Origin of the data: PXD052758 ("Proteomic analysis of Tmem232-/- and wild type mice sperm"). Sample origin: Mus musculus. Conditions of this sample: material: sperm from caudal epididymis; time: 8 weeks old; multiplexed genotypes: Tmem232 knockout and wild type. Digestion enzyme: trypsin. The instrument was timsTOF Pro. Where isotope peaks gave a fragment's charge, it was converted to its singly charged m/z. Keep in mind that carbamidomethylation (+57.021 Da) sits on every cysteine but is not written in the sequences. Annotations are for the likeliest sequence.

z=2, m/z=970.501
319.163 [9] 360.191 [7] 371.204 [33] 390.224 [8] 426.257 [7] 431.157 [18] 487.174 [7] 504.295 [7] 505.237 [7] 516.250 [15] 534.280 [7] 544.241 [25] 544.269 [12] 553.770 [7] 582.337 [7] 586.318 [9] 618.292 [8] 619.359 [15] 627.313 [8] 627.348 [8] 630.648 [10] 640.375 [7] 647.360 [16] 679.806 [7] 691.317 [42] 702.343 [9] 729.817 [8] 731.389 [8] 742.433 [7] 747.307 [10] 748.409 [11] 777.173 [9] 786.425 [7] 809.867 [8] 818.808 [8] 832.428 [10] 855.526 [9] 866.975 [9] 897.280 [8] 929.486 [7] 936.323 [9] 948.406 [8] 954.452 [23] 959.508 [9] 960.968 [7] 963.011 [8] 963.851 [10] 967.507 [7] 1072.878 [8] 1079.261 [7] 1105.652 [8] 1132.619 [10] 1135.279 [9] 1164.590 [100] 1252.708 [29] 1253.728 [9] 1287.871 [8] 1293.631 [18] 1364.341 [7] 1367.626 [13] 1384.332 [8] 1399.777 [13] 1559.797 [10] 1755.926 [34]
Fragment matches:
b3	371.204
b4	534.280
a5	619.359
b5	647.360
y6-H2O	702.343
y8	954.452
y10	1164.590
y11	1293.631
Candidate peptides:
#1 AWLYLEPIFSSEDITR: 0.90
Formula: C91H134N20O27
Monoisotopic mass: 1938.9727 Da
Explained intensity: 28%
Backbone bonds with an ion: 5 of 15
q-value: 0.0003
Order taken from the database: A1-L3, P7-I8, F9-R16